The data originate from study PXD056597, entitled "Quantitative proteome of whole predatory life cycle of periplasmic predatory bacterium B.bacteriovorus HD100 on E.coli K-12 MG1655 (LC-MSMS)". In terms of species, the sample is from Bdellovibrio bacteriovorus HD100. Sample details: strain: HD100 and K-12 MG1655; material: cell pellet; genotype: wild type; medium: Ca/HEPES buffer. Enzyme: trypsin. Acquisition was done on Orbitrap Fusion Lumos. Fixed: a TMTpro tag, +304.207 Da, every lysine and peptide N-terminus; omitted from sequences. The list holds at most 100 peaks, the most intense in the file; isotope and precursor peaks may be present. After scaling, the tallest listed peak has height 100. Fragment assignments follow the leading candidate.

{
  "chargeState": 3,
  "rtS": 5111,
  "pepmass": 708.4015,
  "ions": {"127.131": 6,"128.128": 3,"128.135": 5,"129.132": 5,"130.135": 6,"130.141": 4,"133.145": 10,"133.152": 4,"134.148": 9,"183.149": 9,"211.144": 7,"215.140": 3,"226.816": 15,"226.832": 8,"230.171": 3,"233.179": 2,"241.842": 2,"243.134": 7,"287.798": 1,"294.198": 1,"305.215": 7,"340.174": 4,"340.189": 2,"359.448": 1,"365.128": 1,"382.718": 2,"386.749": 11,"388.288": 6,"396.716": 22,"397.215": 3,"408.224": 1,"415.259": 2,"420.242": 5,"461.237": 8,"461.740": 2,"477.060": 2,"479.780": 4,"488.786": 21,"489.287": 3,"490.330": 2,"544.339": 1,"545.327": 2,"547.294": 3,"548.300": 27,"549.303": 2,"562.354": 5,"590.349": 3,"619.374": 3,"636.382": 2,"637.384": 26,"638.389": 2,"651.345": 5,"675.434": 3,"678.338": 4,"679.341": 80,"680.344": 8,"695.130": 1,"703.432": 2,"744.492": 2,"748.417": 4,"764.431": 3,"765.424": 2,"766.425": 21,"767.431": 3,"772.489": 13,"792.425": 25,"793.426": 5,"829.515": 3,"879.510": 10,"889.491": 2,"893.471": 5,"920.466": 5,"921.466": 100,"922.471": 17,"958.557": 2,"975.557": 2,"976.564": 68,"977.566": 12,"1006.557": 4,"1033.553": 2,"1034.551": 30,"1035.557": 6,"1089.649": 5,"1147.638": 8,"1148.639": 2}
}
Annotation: y3 at 637.384; y4 at 766.425; y5 at 879.510; y6 at 976.564; y6++ at 488.786; y7 at 1089.649; y7++ at 545.327; b1 at 420.242; b2 at 548.300; b3 at 679.341; b4 at 792.425; b5 at 921.466; b6 at 1034.551; b7 at 1147.638; y3-H2O at 619.374; y4-H2O at 748.417; y6-H2O at 958.557; y6-H2O++ at 479.780; a3 at 651.345; a4 at 764.431; a5 at 893.471; a6 at 1006.557; int LP-CO at 183.149; int LP at 211.144; int IE-CO at 215.140; int IE at 243.134; int PLE at 340.189; int KG at 490.330; int EK-H2O at 544.339; int EK at 562.354; int LEK at 675.434; int PLEK at 772.489; int PLEKG at 829.515; cleaved tag at 305.215; tag reporter at 127.131; tag reporter at 128.128; tag reporter at 128.135; tag reporter at 129.132; tag reporter at 130.135; tag reporter at 130.141; tag reporter at 133.145; tag reporter at 133.152; tag reporter at 134.148; y6++ isotope at 489.287; b2 isotope at 549.303; y3 isotope at 638.389; b3 isotope at 680.344; y4 isotope at 767.431; b4 isotope at 793.426; b5 isotope at 922.471; y6 isotope at 977.566; b6 isotope at 1035.557; b7 isotope at 1148.639
Leading candidate: DQMIEILPLEKGE
Match confidence: 99%
Mods: only the fixed ones; Monoisotopic mass: 2122.1841 Da; Matched intensity: 83%; Bonds covered: 10 of 12; Protein match: Lipoprotein (Bd1261, Q6MNJ2); Precursor neutral mass: 2122.183 Da; Residues whose order the peaks leave open: K11-E13